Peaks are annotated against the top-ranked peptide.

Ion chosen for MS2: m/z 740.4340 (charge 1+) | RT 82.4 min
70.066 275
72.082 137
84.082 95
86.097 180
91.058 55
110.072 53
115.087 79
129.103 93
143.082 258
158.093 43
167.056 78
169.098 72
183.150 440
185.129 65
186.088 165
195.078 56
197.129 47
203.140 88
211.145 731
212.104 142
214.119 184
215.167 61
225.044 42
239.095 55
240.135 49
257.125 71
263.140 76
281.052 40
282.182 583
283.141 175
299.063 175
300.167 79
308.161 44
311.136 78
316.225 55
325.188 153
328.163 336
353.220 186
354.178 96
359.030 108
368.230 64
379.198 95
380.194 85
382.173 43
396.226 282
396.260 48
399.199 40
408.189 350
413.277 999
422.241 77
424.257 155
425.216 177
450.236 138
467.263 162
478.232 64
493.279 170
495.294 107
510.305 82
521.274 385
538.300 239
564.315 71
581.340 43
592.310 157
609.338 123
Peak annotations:
70.066,P immonium
86.097,L/I immonium
115.087,a2
143.082,b2
158.093,int(AN-CO)
183.150,int(PL-CO)
185.129,y2-H2O
186.088,int(AN)
203.140,y2
211.145,int(PL)
212.104,int(NP)
214.119,b3
257.125,int(AAN)
282.182,int(PLA)
283.141,int(ANP)
300.167,a4
311.136,b4-NH3
316.225,y3
325.188,int(NPL)
328.163,b4
354.178,int(AANP)
396.226,int(ANPL)
408.189,b5-NH3
413.277,y4
425.216,b5
510.305,a6
521.274,b6-NH3
538.300,b6
581.340,a7
592.310,b7-NH3
609.338,b7
Call: AAANPLAL, 0.98
Mods: none
Formula: C33H57N9O10
Monoisotopic mass: 739.4228 Da
Mass error: +5.2 ppm
Cleavages seen: 6 of 7
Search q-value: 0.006
Protein match: Chromodomain-helicase-DNA-binding protein 9 (CHD9, Q3L8U1)
Protein positions: 2786-2793
Taxon: Homo sapiens
Residues whose order the peaks leave open: none

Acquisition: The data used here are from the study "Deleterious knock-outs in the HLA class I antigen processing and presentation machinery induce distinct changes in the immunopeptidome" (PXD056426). Origin (species): Homo sapiens. Experimental condition: strain: HAP1; material: cultured cells; extract: HLA class I immunopeptides (W6/32 immunoprecipitation). Was there a digestion step? No, the peptides were measured without protease treatment. Setup: Q Exactive HF, HCD.